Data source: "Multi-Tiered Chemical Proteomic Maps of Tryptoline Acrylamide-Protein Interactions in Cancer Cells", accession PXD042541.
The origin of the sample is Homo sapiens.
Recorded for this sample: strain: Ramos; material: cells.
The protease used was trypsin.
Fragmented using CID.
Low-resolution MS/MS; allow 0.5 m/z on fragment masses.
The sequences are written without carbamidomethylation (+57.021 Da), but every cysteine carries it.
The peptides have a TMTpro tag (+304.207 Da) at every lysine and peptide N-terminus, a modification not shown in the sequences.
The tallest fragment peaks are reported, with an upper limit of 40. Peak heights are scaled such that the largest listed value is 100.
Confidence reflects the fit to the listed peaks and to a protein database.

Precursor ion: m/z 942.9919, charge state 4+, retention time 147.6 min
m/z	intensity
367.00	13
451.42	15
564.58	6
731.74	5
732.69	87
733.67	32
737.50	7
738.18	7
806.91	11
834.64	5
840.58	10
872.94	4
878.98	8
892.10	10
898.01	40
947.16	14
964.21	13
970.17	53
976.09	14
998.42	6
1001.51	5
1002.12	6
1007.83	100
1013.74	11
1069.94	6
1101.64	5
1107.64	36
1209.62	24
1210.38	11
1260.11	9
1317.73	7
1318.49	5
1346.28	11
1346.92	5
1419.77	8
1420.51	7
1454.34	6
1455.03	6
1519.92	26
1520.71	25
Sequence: ELGLGLSEEQISEEEAHNFTDGFSLPALK
Confidence: uncertain, 60%
Measured neutral mass: 3767.938 Da
Fragment annotation: 732.69 = y4; 733.67 = y4 isotope; 451.42 = y1; 976.09 = y15^2; 367.00 = y4^2; 840.58 = y20-H2O^3; 1260.11 = b20^2 or y20-H2O^2; 564.58 = y2